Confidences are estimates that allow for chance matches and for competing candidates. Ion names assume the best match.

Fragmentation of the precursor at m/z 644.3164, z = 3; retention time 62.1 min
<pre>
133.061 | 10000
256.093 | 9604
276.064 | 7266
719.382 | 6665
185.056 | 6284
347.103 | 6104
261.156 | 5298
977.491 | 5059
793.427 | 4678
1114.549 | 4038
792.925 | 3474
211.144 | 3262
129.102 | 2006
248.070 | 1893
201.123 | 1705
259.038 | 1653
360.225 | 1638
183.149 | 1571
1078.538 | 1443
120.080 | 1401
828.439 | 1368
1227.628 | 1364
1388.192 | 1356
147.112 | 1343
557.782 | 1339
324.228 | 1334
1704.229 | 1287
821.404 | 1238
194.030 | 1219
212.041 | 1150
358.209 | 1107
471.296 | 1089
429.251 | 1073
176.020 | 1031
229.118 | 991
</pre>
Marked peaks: Imm-F at 120.080; y1-H2O at 129.102; y1 at 147.112; int PL-CO at 183.149; int VT at 201.123; int PL at 211.144; a2 at 248.070; y2 at 261.156; b2 at 276.064; int PLL at 324.228; b3 at 347.103; y3 at 360.225; int AFPL at 429.251; int FPLL at 471.296; y11(2+) at 557.782; y14(2+) at 719.382; y15(2+) at 792.925; y15(2+) 13C at 793.427; y8 at 821.404; y16(2+) at 828.439; y10 at 977.491; y11 at 1114.549; y12 at 1227.628
Assignment: DC[+57.0215]AFPLLHGVTASSDVNK
Conf.: near certain
Mods: carbamidomethylation on C2 | Molecular formula: C83H131N23O28S | Share of listed intensity explained: 64% | Bond coverage: 10 of 17 | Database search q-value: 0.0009

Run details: Sample conditions: organism: Medusavirus; material: purified virus particles; extract: whole virion proteins, tryptic digest; genome: AP018495. The protease used was trypsin. Measurements were performed with Q Exactive Plus as the instrument.